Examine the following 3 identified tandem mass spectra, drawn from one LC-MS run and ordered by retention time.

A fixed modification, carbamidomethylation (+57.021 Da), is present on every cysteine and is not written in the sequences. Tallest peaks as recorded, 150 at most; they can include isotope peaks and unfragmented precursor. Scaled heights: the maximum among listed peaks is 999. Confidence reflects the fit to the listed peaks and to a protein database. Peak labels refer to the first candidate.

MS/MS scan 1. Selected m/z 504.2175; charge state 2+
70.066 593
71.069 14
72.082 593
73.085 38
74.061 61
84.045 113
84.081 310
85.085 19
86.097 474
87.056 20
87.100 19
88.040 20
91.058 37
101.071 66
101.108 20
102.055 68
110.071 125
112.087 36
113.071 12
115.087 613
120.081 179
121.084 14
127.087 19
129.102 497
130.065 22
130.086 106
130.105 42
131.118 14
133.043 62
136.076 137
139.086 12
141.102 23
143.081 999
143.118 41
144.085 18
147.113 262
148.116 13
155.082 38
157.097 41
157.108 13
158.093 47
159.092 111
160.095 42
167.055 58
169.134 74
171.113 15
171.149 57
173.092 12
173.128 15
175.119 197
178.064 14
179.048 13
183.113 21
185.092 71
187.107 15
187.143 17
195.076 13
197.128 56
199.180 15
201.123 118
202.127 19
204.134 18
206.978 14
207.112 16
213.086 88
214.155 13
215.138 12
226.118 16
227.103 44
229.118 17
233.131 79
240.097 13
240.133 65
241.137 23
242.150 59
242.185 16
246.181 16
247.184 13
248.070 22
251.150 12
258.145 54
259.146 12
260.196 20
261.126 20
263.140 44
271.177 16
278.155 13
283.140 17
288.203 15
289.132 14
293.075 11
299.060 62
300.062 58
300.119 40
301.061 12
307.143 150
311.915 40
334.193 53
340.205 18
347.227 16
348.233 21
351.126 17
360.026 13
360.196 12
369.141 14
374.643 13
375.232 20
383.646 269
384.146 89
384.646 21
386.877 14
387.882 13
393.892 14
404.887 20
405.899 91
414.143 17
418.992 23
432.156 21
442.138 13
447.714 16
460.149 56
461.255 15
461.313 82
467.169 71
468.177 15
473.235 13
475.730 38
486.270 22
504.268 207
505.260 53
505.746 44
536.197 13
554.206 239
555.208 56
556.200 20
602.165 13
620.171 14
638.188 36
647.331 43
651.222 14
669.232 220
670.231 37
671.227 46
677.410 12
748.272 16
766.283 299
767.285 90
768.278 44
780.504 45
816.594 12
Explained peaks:
* 147.113 = y1 +K
* 307.143 = y2 +C
* 467.169 = y3 +C
* 554.206 = y4 +S
* 669.232 = y5 +D
* 766.283 = y6 +P
* 383.646 = y6^2+
* 143.081 = b1 +[Carbamyl]-V
* 242.150 = b2 +V
* 129.102 = y1-H2O
* 130.086 = y1-NH3
* 289.132 = y2-H2O
* 536.197 = y4-H2O
* 651.222 = y5-H2O
* 748.272 = y6-H2O
* 374.643 = y6-H2O^2+
* 115.087 = a1
* 214.155 = a2
* 169.134 = int. VP-CO
* 185.092 = int. PD-CO
* 197.128 = int. VP
* 213.086 = int. PD
* 248.070 = int. SC
* 300.119 = int. PDS
* 460.149 = int. PDSC
* 70.066 = immonium P
* 72.082 = immonium V
* 84.081 = immonium K-NH3
* 88.040 = immonium D
* 101.108 = immonium K
* 133.043 = immonium C(cam)
* 71.069 = immonium P M+1
* 73.085 = immonium V M+1
* 85.085 = immonium K-NH3 M+1
* 130.105 = y1-H2O M+1
* 144.085 = b1 M+1
* 148.116 = y1 M+1
* 384.146 = y6^2+ M+1
* 384.646 = y6^2+ M+2
* 555.208 = y4 M+1
* 670.231 = y5 M+1
* 767.285 = y6 M+1
Potential peptides: {"[Carbamyl]-VVPDSCCK": "99%"}

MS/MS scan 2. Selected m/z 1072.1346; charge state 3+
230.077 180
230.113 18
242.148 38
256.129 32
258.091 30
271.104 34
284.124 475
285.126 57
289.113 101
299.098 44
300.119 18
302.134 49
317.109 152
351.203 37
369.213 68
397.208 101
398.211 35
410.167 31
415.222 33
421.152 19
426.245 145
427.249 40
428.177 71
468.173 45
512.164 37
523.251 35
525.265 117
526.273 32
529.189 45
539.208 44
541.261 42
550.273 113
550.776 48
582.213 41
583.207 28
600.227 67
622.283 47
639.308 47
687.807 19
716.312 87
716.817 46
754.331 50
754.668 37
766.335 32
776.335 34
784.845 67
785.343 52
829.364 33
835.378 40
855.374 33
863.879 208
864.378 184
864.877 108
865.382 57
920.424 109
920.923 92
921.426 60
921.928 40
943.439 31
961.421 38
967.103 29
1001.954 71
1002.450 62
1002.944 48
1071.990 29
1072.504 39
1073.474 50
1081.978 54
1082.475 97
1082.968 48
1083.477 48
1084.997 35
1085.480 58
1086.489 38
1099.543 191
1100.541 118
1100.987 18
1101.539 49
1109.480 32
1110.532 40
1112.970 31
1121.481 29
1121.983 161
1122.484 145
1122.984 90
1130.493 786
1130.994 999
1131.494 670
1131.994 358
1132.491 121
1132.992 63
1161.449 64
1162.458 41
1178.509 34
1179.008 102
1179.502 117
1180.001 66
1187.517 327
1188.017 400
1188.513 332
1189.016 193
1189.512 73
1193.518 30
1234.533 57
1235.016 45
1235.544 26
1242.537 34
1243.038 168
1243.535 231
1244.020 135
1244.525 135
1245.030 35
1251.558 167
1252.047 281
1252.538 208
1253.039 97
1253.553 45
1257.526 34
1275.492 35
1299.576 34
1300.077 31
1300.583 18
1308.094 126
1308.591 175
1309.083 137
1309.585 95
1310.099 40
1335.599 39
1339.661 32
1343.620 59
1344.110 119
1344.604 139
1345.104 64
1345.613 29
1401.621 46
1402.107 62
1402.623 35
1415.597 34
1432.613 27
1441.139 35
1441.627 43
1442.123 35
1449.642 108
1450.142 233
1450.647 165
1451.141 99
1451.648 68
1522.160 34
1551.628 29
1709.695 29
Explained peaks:
* 426.245 = y4
* 1099.543 = y10
* 550.273 = y10^2+
* 687.807 = y12^2+ +CD
* 716.312 = y13^2+ +G
* 784.845 = y14^2+ +H
* 835.378 = y15^2+ +T
* 863.879 = y16^2+ +G
* 920.424 = y17^2+ +I
* 1001.954 = y18^2+ +Y
* 1081.978 = y19^2+ +C
* 1130.493 = y20^2+ +P
* 1187.517 = y21^2+ +N
* 1251.558 = y22^2+ +Q
* 1308.094 = y23^2+ +L
* 1343.620 = y24^2+ +A
* 1449.642 = y26^2+ +PD
* 230.077 = b2 +[Carbamyl]-EG
* 317.109 = b3 +S
* 529.189 = b5 +PD
* 600.227 = b6 +A
* 776.335 = y14-NH3^2+
* 855.374 = y16-NH3^2+
* 1121.481 = y20-H2O^2+
* 1121.983 = y20-NH3^2+
* 1178.509 = y21-H2O^2+
* 1179.008 = y21-NH3^2+
* 1242.537 = y22-H2O^2+
* 1243.038 = y22-NH3^2+
* 1299.576 = y23-NH3^2+
* 1441.139 = y26-NH3^2+
* 299.098 = b3-H2O
* 582.213 = b6-H2O
* 289.113 = a3
* 242.148 = int. LQ
* 258.091 = int. PC
* 284.124 = int. PDA
* 300.119 = int. SPD
* 397.208 = int. PDAL
* 421.152 = int. PCY
* 525.265 = int. PDALQ
* 639.308 = int. PDALQN
* 285.126 = int. PDA M+1
* 398.211 = int. PDAL M+1
* 427.249 = y4 M+1
* 526.273 = int. PDALQ M+1
* 550.776 = y10^2+ M+1
* 716.817 = y13^2+ M+1
* 785.343 = y14^2+ M+1
* 864.378 = y16^2+ M+1
* 864.877 = y16^2+ M+2
* 865.382 = y16^2+ M+3
* 920.923 = y17^2+ M+1
* 921.426 = y17^2+ M+2
* 921.928 = y17^2+ M+3
* 1002.450 = y18^2+ M+1
* 1002.944 = y18^2+ M+2
* 1082.475 = y19^2+ M+1
* 1082.968 = y19^2+ M+2
* 1083.477 = y19^2+ M+3
* 1100.541 = y10 M+1
* 1101.539 = y10 M+2
* 1122.484 = y20-NH3^2+ M+1
* 1122.984 = y20-NH3^2+ M+2
* 1130.994 = y20^2+ M+1
* 1131.494 = y20^2+ M+2
* 1131.994 = y20^2+ M+3
* 1179.502 = y21-NH3^2+ M+1
* 1180.001 = y21-NH3^2+ M+2
* 1188.017 = y21^2+ M+1
* 1188.513 = y21^2+ M+2
* 1189.016 = y21^2+ M+3
* 1243.535 = y22-NH3^2+ M+1
* 1300.077 = y23-NH3^2+ M+1
* 1300.583 = y23-NH3^2+ M+2
* 1308.591 = y23^2+ M+1
* 1309.083 = y23^2+ M+2
* 1309.585 = y23^2+ M+3
* 1344.110 = y24^2+ M+1
* 1344.604 = y24^2+ M+2
* 1345.104 = y24^2+ M+3
* 1450.142 = y26^2+ M+1
* 1450.647 = y26^2+ M+2
* 1451.141 = y26^2+ M+3
Potential peptides: {"[Carbamyl]-EGSPDALQNPCYIGTHGCDTNAACRPGPR": "99%"}

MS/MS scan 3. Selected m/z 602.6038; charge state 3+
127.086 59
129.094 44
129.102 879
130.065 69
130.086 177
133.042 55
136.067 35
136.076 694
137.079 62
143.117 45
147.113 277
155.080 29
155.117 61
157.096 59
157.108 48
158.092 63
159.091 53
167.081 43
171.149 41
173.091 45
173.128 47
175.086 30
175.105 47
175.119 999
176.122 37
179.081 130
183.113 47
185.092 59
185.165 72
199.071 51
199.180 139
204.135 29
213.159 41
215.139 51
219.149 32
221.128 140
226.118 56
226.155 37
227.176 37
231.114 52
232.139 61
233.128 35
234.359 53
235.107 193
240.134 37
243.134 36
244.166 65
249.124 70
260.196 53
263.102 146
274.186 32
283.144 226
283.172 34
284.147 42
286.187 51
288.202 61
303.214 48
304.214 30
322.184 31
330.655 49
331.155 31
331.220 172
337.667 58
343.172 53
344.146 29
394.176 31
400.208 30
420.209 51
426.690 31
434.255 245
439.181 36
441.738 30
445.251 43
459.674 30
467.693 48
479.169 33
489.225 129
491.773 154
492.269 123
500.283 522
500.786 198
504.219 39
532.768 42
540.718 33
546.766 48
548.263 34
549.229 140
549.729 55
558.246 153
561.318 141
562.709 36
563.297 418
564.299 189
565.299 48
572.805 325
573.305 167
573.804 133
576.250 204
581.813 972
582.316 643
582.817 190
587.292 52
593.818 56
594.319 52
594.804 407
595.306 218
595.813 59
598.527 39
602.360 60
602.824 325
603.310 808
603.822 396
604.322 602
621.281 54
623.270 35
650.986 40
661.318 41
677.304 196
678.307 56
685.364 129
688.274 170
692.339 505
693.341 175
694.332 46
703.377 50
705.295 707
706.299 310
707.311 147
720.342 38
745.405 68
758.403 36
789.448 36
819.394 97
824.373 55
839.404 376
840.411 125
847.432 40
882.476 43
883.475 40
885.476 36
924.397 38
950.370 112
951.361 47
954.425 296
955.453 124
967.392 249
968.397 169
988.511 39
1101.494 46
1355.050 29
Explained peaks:
* 175.119 = y1 +R
* 303.214 = y2 +K
* 434.255 = y3 +M
* 563.297 = y4 +E
* 692.339 = y5 +E
* 839.404 = y6 +F
* 420.209 = y6^2+
* 954.425 = y7 +D
* 1101.494 = y8 +F
* 489.225 = b4
* 576.250 = b5 +S
* 705.295 = b6 +E
* 426.690 = b7^2+ +F
* 967.392 = b8 +D
* 157.108 = y1-H2O
* 158.092 = y1-NH3
* 286.187 = y2-NH3
* 337.667 = y5-H2O^2+
* 558.246 = b5-H2O
* 688.274 = b6-NH3
* 344.146 = b6-H2O^2+
* 950.370 = b8-NH3
* 549.229 = b9-NH3^2+
* 548.263 = a5
* 677.304 = a6
* 176.122 = y1 M+1
* 549.729 = b9-NH3^2+ M+1
* 564.299 = y4 M+1
* 565.299 = y4 M+2
* 678.307 = a6 M+1
* 693.341 = y5 M+1
* 706.299 = b6 M+1
* 840.411 = y6 M+1
* 968.397 = b8 M+1
Potential peptides: {"[Carbamyl]-RMTGSEFDFEEMKR": "99%"}

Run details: In terms of species, the sample is from Homo sapiens. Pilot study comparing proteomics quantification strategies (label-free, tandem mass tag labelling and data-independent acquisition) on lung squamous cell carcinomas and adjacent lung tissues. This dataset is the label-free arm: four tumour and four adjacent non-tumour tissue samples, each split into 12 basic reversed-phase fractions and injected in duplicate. The protease used was trypsin. The experiment used HCD for fragmentation.